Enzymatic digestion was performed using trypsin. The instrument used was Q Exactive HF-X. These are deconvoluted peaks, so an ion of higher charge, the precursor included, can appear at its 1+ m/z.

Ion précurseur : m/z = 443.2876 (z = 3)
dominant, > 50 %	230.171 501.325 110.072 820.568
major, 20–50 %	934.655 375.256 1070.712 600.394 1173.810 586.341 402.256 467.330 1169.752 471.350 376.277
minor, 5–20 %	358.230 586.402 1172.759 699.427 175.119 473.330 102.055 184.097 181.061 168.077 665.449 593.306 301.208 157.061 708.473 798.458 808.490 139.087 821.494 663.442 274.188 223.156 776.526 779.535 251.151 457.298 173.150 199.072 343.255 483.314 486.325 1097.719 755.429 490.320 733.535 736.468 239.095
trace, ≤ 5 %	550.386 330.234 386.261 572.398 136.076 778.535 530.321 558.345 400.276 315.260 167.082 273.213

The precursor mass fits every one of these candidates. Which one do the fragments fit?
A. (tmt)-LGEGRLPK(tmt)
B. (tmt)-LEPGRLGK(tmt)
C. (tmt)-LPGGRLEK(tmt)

Chosen: A ((tmt)-LGEGRLPK(tmt)). Matched b and y ions: 5 for A, 2 for B and 2 for C.

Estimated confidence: 98%
Peak identities: 102.055 = imm E, 230.171 = whole tag, 315.260 = a1, 343.255 = b1, 376.277 = y1, 400.276 = b2, 473.330 = y2, 501.325 = a3, 558.345 = a4, 586.341 = b4